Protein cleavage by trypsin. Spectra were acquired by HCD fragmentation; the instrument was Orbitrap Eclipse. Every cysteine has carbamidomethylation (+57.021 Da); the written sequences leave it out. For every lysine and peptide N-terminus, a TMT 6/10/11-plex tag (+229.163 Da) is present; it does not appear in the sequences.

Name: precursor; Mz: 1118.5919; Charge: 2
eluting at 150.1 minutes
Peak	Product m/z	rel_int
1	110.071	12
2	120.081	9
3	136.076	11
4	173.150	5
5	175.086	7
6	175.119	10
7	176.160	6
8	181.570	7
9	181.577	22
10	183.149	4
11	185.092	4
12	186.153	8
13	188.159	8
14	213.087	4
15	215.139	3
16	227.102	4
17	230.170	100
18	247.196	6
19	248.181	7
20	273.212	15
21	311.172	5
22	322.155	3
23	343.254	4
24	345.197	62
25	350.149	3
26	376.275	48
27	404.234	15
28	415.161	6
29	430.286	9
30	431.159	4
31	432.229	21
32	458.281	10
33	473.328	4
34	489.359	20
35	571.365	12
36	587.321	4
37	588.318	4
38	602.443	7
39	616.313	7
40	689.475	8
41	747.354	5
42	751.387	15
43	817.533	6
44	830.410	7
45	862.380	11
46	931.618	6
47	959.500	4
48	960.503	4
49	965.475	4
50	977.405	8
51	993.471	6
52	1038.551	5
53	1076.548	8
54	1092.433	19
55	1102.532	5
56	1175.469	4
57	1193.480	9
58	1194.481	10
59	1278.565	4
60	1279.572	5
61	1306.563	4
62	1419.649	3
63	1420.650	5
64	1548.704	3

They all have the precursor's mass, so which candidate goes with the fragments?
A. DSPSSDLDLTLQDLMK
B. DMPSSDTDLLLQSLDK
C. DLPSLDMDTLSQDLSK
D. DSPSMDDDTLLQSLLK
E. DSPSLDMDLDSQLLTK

Answer: D
b and y ions matched: 4 for A, 4 for B, 3 for C, 15 for D and 4 for E.

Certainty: 99%
Ions assigned:
- y(1), 376.275
- y(2), 489.359
- y(3), 602.443
- y(4), 689.475
- y(5), 817.533
- b(1), 345.197
- b(2), 432.229
- b(4), 616.313
- b(5), 747.354
- b(6), 862.380
- b(7), 977.405
- b(8), 1092.433
- b(9), 1193.480
- b(10), 1306.563
- b(11), 1419.649
- b(9)-H2O, 1175.469
- a(2), 404.234
- a(4), 588.318
- a(10), 1278.565
- int. PSMD, 431.159
- whole tag, 230.170
- b(9) 13C, 1194.481
- a(10) 13C, 1279.572
- b(11) 13C, 1420.650